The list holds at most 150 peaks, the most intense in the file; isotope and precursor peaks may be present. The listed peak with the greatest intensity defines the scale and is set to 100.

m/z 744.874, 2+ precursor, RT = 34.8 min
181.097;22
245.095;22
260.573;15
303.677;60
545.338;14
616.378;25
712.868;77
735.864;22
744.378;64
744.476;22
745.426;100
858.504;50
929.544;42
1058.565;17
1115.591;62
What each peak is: 712.868 (precursor-CH4SO 2+), 1115.591 (y11), 858.504 (y8), 929.544 (y9), 616.378 (y6), 181.097 (b2-CH4SO), 245.095 (b2), 735.864 (precursor-H2O 2+), 1058.565 (y10), 545.338 (y5)
Potential peptides: {"M[+15.9949]PEGEAIEAGIVTR": 0.99}
Modifications: oxidation on M1
Formula: C62H105N17O23S
Monoisotopic mass: 1487.7290 Da
Bond coverage: 7 of 13
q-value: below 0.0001
Stretches of unproven order: M1-P2, I7-E8, G10-R14

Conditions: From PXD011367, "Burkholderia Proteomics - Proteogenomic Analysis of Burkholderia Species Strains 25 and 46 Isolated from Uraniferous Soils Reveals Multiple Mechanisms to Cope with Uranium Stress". In terms of species, the sample is from Burkholderia sp. H5.7(2011). Experimental condition: strain: SRS-46; genome: SAMN08567954; material: cells; treatment: untreated (no uranium); dose: 0 µM uranium; time: 1 day; medium: 4 M medium with 0.04% yeast extract. Proteins were cut into peptides with trypsin. Mass spectrometer: Q Exactive.